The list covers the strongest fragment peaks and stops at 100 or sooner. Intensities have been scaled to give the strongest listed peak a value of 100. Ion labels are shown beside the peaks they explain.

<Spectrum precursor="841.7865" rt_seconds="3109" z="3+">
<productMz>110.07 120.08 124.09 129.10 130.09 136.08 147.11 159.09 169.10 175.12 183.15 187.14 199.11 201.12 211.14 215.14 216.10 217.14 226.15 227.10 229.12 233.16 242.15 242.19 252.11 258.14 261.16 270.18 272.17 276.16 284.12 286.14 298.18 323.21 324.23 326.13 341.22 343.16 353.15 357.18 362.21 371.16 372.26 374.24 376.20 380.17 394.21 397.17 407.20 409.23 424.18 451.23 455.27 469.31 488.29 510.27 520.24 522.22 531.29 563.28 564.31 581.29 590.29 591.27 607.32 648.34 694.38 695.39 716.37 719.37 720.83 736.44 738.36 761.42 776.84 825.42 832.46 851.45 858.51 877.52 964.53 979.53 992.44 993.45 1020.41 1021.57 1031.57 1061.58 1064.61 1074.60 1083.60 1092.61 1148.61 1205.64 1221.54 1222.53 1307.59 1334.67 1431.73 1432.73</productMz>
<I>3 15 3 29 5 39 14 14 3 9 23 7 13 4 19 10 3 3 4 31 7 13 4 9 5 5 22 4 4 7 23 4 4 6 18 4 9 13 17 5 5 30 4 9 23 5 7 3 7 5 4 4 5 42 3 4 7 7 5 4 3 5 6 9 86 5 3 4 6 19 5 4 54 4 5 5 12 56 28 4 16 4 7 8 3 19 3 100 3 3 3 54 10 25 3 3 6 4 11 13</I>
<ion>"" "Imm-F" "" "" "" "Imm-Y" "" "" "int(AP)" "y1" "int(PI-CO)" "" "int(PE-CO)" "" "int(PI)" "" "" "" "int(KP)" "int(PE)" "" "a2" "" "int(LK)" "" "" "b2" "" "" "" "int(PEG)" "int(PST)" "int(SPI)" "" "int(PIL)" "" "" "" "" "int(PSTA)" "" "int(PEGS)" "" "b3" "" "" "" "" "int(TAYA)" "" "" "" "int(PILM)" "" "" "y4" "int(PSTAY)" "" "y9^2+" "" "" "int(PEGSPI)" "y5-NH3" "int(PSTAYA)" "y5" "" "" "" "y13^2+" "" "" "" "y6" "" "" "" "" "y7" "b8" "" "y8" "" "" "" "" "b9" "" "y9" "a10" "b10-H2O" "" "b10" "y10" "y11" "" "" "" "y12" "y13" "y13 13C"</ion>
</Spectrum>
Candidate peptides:
1. LFLKPSTAYAPEGSPILMPAYTR, 0.99
PTMs: none
Chemical formula: C118H183N27O32S
Precursor error: +5.3 ppm
Cleavages seen: 15 of 22
Protein: Oxaloacetate tautomerase FAHD1, mitochondrial (FAHD1, Q6P587)
Residues: 41-63
Protein's organism: Homo sapiens
Order not fixed by the main ion series: L1-F2, K4-A8, A20-T22

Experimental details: Origin (species): Homo sapiens. Experimental condition: clinical group: histologically normal; time: adult; material: CD4+ T cells; extract: basic reversed-phase peptide fractionation; method: basic reversed-phase fractionation, LTQ Orbitrap Velos; fraction: 03. Precursor fragmentation: HCD.